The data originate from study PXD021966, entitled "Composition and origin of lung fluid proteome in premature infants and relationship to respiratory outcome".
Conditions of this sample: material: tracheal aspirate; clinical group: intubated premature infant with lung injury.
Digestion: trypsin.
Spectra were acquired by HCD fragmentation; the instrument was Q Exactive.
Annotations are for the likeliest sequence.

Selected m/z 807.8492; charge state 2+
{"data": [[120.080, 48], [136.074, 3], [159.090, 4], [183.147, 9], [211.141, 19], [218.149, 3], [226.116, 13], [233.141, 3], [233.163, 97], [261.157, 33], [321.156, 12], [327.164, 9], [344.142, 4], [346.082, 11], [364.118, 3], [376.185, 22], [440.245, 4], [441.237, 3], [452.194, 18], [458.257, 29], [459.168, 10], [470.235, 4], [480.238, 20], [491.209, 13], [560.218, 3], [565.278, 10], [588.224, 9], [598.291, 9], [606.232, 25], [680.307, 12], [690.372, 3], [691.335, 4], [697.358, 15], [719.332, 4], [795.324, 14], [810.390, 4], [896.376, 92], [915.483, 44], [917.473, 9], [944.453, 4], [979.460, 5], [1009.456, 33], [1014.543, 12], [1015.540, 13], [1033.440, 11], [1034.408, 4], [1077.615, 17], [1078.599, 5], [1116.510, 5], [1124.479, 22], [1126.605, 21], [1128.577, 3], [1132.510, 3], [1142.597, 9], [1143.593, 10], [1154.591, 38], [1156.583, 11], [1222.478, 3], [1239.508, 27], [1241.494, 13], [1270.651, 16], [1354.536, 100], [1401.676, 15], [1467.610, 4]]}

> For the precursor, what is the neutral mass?
1613.684 Da; that is (m/z − 1.00728) times 2.

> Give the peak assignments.
120.080  imm F
218.149  y2
233.163  a2
261.157  b2
321.156  y3
344.142  int. LDD
346.082  int. DDD
376.185  b3
452.194  y4
459.168  int. LDDD
491.209  b4
565.278  y5
588.224  b5-18
606.232  b5
680.307  y6
795.324  y7
896.376  y8
1009.456  y9
1124.479  y10
1222.478  y11-17
1239.508  y11
1354.536  y12
1467.610  y13

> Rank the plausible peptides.
FLDDDITDDIMCAK (99%)

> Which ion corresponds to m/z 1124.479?
m/z 1124.479 is y10: the last 10 residues (DITDDIMCAK), charge 1+.

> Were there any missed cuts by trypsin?
Count: 0.

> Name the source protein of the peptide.
Alpha-lactalbumin (LALBA, P00709), residues 99 to 112.